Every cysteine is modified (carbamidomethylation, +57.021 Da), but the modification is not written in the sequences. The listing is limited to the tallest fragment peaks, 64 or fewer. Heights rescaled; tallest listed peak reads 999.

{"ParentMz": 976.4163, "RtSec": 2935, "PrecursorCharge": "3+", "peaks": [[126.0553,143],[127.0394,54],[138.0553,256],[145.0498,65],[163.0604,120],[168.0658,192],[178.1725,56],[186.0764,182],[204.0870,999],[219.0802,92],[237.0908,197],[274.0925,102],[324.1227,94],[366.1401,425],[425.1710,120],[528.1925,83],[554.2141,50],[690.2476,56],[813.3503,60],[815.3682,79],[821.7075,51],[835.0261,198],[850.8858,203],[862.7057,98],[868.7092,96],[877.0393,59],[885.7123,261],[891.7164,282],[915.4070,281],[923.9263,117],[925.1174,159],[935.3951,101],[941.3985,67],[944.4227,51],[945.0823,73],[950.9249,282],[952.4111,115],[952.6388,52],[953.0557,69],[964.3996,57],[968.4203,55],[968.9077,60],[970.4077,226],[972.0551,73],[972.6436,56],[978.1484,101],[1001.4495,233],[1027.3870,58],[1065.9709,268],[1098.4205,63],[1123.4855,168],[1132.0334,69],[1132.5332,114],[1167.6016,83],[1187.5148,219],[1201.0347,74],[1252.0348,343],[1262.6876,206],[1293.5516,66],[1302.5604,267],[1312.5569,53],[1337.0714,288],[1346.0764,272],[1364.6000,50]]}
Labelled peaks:
ion	m/z
y_2-H2O	219.0802
y_2	237.0908
y_3	324.1227
y_4	425.1710
y_5	554.2141
b_14^2	815.3682
b_15^2	850.8858
b_16^2	915.4070
b_17^2	950.9249
precursor-H2O^3	970.4077
b_18^2	1001.4495
y_9	1027.3870
b_19^2	1065.9709
y_10	1098.4205
b_20^2	1123.4855
b_21^2	1187.5148
b_22^2	1252.0348
b_23-H2O^2	1293.5516
b_23^2	1302.5604
b_24-H2O^2	1337.0714
b_24^2	1346.0764
Potential peptides:
#1 SEEKPETVEEEDRAAEATEDQETSMS: 90%
Chemical formula: C115H183N31O56S
Mass error: +4.3 ppm
Share of listed intensity explained: 40%
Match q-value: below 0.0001
Species: Mus musculus
Observed mass: 2926.227 Da
Order not fixed by the main ion series: S1-A14, M25-S26

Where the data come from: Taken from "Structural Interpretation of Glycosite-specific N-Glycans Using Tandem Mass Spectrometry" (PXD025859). Sample details: organism: Mus musculus; material: brain; treatment: untreated; extract: MAX glycopeptide enrichment. The proteins underwent trypsin digestion. For these measurements the instrument was Orbitrap Fusion Lumos and fragmentation was done by HCD.